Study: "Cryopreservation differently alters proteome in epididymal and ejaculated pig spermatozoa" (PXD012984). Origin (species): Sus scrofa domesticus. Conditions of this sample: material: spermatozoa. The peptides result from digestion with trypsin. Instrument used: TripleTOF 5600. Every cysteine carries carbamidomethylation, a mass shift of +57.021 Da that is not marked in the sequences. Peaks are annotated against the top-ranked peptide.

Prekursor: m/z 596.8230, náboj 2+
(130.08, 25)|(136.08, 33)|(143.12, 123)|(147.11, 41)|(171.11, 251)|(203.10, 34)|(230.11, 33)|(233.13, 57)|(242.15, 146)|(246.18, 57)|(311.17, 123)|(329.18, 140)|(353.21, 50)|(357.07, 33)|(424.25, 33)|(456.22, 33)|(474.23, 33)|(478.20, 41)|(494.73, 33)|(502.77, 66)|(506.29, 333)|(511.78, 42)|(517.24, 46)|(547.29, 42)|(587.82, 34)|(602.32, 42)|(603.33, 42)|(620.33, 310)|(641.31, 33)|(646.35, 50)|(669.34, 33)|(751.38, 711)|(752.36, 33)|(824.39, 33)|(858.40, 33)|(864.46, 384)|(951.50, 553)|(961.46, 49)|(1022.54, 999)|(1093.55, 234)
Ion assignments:
y1-NH3: 130.08
imm. Y: 136.08
a2: 143.12
y1: 147.11
b2: 171.11
internal-AAS: 230.11
b3: 242.15
y2: 246.18
b4-H2O: 311.17
b4: 329.18
b5-H2O: 424.25
internal-NPYV: 474.23
y9-H2O++: 502.77
y4: 506.29
y9++: 511.78
y10++: 547.29
precursor-H2O++: 587.82
y5: 620.33
b7-H2O: 669.34
y6: 751.38
y7: 864.46
y8: 951.50
y9: 1022.54
y10: 1093.55
Best hit: VAASIMNPYVK [near certain, 99%]
Modifications: none
Precursor mass error: -0.6 ppm
Intensity explained: 88%
Bonds covered: 9 of 10
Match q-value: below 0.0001